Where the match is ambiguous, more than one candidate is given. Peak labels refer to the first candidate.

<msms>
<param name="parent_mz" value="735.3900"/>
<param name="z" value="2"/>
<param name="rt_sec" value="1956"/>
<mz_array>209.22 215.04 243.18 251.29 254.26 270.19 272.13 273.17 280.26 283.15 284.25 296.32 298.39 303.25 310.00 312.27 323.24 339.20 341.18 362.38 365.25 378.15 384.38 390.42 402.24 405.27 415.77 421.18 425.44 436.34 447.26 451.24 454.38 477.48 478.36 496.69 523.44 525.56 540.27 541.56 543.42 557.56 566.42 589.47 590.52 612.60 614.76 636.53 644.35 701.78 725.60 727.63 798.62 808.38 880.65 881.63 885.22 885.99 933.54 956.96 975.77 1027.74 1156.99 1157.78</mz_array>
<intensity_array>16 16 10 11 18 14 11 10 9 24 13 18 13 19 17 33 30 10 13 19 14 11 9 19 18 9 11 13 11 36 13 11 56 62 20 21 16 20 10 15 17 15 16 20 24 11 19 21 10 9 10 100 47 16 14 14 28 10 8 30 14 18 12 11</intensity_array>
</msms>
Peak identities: 296.32 is b3-H2O, 303.25 is y3, 390.42 is y4, 425.44 is b4-H2O, 477.48 is y5, 478.36 is y5 isotope, 557.56 is a6, 590.52 is y6, 725.60 is b8-H2O, 727.63 is y7, 798.62 is y8, 880.65 is b9, 975.77 is b10-H2O, 1027.74 is y11
Proposed sequence: LSIEAASAHISSGAR
Match confidence: 99%
Chemical formula: C61H104N20O22 | Theoretical neutral mass: 1468.7634 Da | Matched intensity: 32% | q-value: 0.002 | Protein match: Glyceraldehyde-3-phosphate dehydrogenase, testis-specific (Gapdhs, Q64467) | Protein positions: 206-220 | Cleavage: one end was not made by the enzyme

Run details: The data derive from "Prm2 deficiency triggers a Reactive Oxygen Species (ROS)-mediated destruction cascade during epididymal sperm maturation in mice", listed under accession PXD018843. Organism of origin: Mus musculus. Enzyme used for proteolysis: trypsin. Spectra from LTQ Orbitrap Elite, fragmentation method CID. Fragment tolerance: 0.5 m/z.